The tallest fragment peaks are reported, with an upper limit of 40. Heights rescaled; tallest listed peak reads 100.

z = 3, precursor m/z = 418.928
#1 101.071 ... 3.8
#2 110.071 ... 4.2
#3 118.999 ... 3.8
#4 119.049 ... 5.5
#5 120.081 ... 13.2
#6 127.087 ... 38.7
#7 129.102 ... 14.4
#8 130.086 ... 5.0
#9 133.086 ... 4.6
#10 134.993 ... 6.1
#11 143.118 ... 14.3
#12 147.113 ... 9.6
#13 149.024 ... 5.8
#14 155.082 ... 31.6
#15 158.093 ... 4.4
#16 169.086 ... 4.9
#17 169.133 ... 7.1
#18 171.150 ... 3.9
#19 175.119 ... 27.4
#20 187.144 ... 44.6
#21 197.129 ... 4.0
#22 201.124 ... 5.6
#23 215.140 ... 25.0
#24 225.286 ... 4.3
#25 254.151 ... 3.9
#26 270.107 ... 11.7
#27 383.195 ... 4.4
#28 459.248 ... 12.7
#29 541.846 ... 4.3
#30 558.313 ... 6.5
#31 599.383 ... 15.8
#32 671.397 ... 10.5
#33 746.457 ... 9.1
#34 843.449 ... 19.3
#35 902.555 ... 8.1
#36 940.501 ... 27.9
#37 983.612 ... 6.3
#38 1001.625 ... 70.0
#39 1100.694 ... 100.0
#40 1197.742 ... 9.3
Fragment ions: 175.119: y1 +R, 599.383: y5, 746.457: y6 +F, 902.555: y7 +R, 1001.625: y8 +V, 1100.694: y9 +V, 1197.742: y10 +P, 155.082: b2 +GP, 254.151: b3 +V, 158.093: y1-NH3, 983.612: y8-H2O, 541.846: y9-H2O++, 127.087: a2, 169.133: int(PV-CO), 187.144: int(TL-CO), 197.129: int(PV), 215.140: int(TL), 120.081: immonium F
Candidate peptides: {"GPVVRFPTLIR": "99%"}
Intensity explained: 69% | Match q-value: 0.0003 | Taxon: Saccharomyces cerevisiae | Measured neutral mass: 1253.762 Da

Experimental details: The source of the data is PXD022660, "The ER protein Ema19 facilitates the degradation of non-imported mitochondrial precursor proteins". Species listed for the study: Chlamydomonas reinhardtii and Saccharomyces cerevisiae. Sample details: material: cell lysate; medium: full medium with 2% glucose; extract: GFP-Trap co-immunoprecipitation, on-bead tryptic digest. The protease here was trypsin. The mass spectrometer used for acquisition was Q Exactive HF. Charge deconvolution was applied to those fragments whose charge was readable.